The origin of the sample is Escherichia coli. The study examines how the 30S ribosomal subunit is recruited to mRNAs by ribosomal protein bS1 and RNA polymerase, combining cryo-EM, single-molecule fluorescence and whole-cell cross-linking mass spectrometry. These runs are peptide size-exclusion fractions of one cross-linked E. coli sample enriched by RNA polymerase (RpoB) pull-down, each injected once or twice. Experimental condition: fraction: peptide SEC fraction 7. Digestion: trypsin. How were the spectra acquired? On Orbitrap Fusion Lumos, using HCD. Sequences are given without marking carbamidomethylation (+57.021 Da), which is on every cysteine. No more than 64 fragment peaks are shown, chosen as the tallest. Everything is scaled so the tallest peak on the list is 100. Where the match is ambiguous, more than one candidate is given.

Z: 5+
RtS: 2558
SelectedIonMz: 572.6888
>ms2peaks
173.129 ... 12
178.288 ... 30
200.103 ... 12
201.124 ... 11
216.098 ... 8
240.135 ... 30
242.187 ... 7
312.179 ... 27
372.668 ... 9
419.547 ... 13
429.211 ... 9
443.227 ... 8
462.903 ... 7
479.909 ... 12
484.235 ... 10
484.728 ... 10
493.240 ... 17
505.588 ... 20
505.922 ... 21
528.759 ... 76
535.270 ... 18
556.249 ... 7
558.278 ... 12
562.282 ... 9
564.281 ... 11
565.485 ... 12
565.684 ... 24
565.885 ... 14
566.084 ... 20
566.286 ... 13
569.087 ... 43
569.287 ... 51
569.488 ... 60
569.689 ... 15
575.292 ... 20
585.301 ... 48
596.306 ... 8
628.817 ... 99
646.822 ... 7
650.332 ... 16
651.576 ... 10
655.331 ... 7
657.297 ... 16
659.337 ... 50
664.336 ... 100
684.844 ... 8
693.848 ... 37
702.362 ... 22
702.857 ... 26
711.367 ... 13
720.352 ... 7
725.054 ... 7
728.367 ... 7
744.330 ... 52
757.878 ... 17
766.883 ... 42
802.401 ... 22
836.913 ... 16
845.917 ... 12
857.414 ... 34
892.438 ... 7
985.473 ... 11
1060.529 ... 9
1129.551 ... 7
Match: EKPTFVYHFPASQASLAQISTEDHR, high
PTMs: none
Molecular formula: C128H191N35O40
Mass error: +3.1 ppm
Matched intensity: 79%
Bonds covered: 13 of 24
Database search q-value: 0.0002
Source protein: Elongation factor P--(R)-beta-lysine ligase (epmA, P0A8N9)
Precursor neutral mass: 2858.408 Da
Peaks accounted for: 664.336 y12++; 628.817 y11++; 528.759 y9++; 569.488 parent-NH3^5 M+1; 744.330 y6+; 569.287 parent-NH3^5; 659.337 b11++; 585.301 y10++; 569.087 parent-H2O^5; 766.883 b13++; 693.848 b12-H2O++; 857.414 y7+; 240.135 b2-H2O+; 312.179 y2+; 702.857 b12++; 802.401 b14++; 575.292 b9++; 535.270 b14+++; 493.240 y8++; 757.878 b13-H2O++; 836.913 b15-H2O++; 657.297 y5+; 650.332 b11-H2O++; 569.689 parent-NH3^5 M+2; 419.547 y11+++; 566.286 b9-H2O++; 200.103 internal-QA; 173.129 internal-SL-CO; 845.917 b15++; 564.281 b15+++; 985.473 y8+; 201.124 internal-SL; 484.728 y8-NH3++; 484.235 y8-H2O++; 372.668 y6++; 429.211 y7++; 443.227 y12+++; 216.098 internal-SQ; 556.249 y4+; 728.367 y13++; 655.331 y12-H2O++